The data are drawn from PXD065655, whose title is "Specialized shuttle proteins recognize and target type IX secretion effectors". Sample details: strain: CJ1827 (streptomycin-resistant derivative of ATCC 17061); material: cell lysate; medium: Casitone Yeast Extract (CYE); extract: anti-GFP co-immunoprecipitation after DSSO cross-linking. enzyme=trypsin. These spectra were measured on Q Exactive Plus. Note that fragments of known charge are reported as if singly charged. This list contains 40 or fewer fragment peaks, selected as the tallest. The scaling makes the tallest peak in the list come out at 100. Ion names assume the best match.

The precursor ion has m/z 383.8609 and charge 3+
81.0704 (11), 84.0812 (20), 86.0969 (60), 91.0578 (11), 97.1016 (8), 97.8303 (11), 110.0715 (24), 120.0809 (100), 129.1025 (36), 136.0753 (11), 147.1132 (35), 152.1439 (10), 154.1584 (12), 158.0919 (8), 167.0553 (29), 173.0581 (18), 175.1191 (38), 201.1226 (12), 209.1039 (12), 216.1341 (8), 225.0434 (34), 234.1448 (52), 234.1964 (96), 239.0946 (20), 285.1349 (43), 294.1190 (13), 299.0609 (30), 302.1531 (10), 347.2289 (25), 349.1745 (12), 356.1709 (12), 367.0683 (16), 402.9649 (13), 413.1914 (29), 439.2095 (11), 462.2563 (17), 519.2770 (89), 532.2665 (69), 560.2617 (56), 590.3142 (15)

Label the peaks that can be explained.
m/z 147.1132: y1
m/z 234.1448: y2
m/z 347.2289: y3
m/z 462.2563: y4
m/z 519.2770: y5
m/z 590.3142: y6
m/z 285.1349: b2
m/z 356.1709: b3
m/z 413.1914: b4
m/z 560.2617: b5
m/z 129.1025: y1-18
m/z 216.1341: y2-18
m/z 532.2665: a5
m/z 201.1226: internal-LS
m/z 209.1039: internal-HA
m/z 84.0812: immonium K-17
m/z 86.0969: immonium L/I
m/z 110.0715: immonium H
m/z 120.0809: immonium F

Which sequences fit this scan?
FHAGFAGDLSK
Probability correct: 99%
Alternative assignments: none

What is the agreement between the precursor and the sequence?
theoretical_mz=383.8611; error=-0.5 ppm.

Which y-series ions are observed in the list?
y1, y2, y3, y4, y5 and y6.

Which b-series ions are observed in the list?
b2, b3, b4 and b5.